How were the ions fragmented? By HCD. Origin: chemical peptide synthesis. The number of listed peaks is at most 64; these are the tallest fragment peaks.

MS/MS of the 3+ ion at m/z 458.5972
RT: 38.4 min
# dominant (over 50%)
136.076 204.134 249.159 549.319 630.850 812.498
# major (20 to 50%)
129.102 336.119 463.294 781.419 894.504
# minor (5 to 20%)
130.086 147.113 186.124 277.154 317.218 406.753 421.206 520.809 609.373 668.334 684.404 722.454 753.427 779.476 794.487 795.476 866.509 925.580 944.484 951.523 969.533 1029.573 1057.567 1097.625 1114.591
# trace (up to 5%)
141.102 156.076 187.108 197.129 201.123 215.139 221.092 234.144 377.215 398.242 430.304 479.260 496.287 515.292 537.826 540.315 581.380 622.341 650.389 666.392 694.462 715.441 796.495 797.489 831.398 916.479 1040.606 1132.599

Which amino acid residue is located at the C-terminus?
The residue is lysine (K).

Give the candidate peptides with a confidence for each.
LYGDIPRELIGK
Conf.: confident, 99%

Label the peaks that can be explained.
136.08 (immonium Y); 549.32 (y10^2); 812.50 (y7); 249.16 (a2); 204.13 (y2); 630.85 (y11^2); 463.29 (y8^2); 336.12 (internal YGD); 129.10 (y1-H2O); 406.75 (y7^2); 147.11 (y1); 1057.57 (b9); 186.12 (y2-H2O); 944.48 (b8); 130.09 (y1-NH3); 317.22 (y3); 1029.57 (a9); 609.37 (internal PRELI); 795.48 (y7-NH3); 1097.63 (y10); 925.58 (y8); 277.15 (b2); 794.49 (y7-H2O); 520.81 (y9^2); 221.09 (internal YG); 187.11 (y2-NH3); 1040.61 (y9); 666.39 (internal PRELIG); 496.29 (internal IPRE); 715.44 (y6); 430.30 (y4); 622.34 (y11-NH3^2); 540.32 (y10-H2O^2); 398.24 (y7-NH3^2)